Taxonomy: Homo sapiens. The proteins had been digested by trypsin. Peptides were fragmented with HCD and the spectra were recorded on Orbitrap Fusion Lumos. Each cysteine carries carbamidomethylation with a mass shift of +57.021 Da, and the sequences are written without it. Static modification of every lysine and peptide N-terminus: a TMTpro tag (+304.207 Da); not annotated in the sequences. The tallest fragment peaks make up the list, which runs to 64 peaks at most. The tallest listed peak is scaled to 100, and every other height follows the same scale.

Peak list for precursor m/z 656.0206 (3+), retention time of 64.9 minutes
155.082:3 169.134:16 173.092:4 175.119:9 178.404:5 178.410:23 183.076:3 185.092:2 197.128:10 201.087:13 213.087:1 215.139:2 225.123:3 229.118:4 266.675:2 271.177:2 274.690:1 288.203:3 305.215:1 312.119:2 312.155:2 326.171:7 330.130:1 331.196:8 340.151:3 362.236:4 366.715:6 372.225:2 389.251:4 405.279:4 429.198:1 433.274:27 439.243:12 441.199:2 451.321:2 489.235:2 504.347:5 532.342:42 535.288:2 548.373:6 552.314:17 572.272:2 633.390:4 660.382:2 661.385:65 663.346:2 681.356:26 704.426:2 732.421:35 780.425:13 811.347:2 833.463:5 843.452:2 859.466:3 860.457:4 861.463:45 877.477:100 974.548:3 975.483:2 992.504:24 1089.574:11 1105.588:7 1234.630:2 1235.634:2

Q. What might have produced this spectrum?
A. {"GAVEAELDPVEYTLR": "99%"}

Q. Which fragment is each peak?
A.
169.134: int(PV-CO)
173.092: int(EA-CO)
175.119: y1
183.076: int(EA-H2O)
185.092: int(DP-CO)
197.128: int(PV)
201.087: int(EA)
213.087: int(DP)
215.139: int(TL)
229.118: int(VE)
271.177: y2-NH3
288.203: y2
305.215: intact tag
312.119: int(EAE-H2O)
312.155: int(DPV)
326.171: int(LDP)
330.130: int(EAE)
362.236: b1
372.225: y3-NH3
389.251: y3
405.279: a2
429.198: int(VEAE)
433.274: b2
439.243: y7++
441.199: int(DPVE)
489.235: int(PVEY)
504.347: a3
532.342: b3
535.288: y4-NH3
552.314: y4
633.390: a4
661.385: b4
663.346: y5-H2O
681.356: y5
704.426: a5
732.421: b5
780.425: y6
833.463: a6
843.452: b6-H2O
859.466: y7-H2O
860.457: y7-NH3
861.463: b6
877.477: y7
974.548: b7
975.483: y8-NH3
992.504: y8
1089.574: b8
1105.588: y9
1234.630: y10
1235.634: y10 isotope

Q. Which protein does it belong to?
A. Ribonuclease P protein subunit p20 (POP7, O75817), residues 9 to 23.

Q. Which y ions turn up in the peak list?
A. y1, y2, y3, y4, y5, y6, y7, y8, y9 and y10.